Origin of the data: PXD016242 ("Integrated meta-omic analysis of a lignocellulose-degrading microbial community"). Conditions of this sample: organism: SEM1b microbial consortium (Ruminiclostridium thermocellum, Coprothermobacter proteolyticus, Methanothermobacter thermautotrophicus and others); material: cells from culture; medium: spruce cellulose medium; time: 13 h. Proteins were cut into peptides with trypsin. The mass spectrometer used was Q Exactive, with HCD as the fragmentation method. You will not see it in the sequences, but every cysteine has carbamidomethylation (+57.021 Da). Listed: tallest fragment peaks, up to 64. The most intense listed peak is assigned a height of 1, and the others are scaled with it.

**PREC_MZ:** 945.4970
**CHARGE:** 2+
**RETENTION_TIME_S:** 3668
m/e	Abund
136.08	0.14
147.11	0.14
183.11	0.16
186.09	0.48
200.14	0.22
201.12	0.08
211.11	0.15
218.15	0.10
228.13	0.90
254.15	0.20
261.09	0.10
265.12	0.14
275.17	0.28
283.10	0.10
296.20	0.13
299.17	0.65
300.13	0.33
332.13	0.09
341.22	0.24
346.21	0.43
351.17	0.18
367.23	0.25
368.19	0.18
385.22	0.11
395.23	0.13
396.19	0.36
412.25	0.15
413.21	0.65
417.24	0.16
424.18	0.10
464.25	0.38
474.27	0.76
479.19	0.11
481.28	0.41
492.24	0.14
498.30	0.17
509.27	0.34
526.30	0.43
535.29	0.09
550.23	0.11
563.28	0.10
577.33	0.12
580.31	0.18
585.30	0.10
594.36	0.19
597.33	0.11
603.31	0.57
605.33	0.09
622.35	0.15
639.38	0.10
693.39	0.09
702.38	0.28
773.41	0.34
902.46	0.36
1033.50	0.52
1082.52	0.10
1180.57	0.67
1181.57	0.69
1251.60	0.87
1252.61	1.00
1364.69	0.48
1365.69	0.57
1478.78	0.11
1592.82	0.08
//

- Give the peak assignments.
  1252.61	y13 iso1
228.13	b2
1251.60	y13
474.27	y6
1181.57	y12 iso1
1180.57	y12
413.21	b4
299.17	b3
603.31	y7
1365.69	y14 iso1
1033.50	y11
1364.69	y14
186.09	int. NA
526.30	b5
346.21	y4
396.19	b4-NH3
902.46	y10
509.27	b5-NH3
773.41	y9
300.13	int. NAN
275.17	y3
702.38	y8
341.22	int. NLL
200.14	a2
498.30	a5
417.24	y5
622.35	b6-NH3
412.25	int. ANLL
211.11	b2-NH3
147.11	y1
479.19	int. AFME
385.22	a4
639.38	b6
218.15	y2
261.09	int. ME
585.30	y7-H2O
693.39	b7-NH3
332.13	int. MEA
201.12	y2-NH3

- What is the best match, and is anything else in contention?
  LNANLLAFMEAVEGAAGAK (0.99)

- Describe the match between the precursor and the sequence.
  We calculate m/z 945.4931, so the error is +4.1 ppm.

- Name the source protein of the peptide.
  Adenylosuccinate synthetase (purA, B5Y8A7, Coprothermobacter proteolyticus), residues 371 to 389.

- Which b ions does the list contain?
  b2, b3, b4, b5 and b6.

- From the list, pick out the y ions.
  y1, y2, y3, y4, y5, y6, y7, y8, y9, y10, y11, y12, y13 and y14.